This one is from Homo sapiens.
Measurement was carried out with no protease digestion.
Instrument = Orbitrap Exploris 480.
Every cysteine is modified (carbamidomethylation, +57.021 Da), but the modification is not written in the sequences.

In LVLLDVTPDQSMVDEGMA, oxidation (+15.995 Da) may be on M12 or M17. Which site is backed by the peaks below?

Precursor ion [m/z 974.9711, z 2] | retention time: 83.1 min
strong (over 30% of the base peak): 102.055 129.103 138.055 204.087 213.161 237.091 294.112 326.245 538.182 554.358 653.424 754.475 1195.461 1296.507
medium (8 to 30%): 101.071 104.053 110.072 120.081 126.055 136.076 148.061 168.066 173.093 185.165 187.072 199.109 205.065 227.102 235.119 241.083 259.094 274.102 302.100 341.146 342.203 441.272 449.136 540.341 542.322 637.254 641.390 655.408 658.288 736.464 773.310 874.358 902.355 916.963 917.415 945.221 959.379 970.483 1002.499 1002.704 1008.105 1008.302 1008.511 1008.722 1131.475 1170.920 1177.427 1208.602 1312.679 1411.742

M17 is the site: LVLLDVTPDQSMVDEGM(+15.99)A. M17 accounts for y2 at 237.091, y3 at 294.112 and y5 at 538.182, which M12 cannot do.

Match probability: 0.99
Assigned peaks:
1195.46 y11
754.48 b7
294.11 y3
102.06 immonium E
213.16 b2
326.25 b3
237.09 y2
653.42 b6
554.36 b5
538.18 y5
1296.51 y12
736.46 b7-H2O
449.14 DEGM(+15.99) internal
658.29 PDQSMV internal
441.27 VLLD internal
637.25 y6
302.10 DEG internal
342.20 LLD internal
185.17 a2
1411.74 b13
341.15 PDQ internal
101.07 immonium Q
1312.68 b12
173.09 y2-CH4SO
104.05 immonium M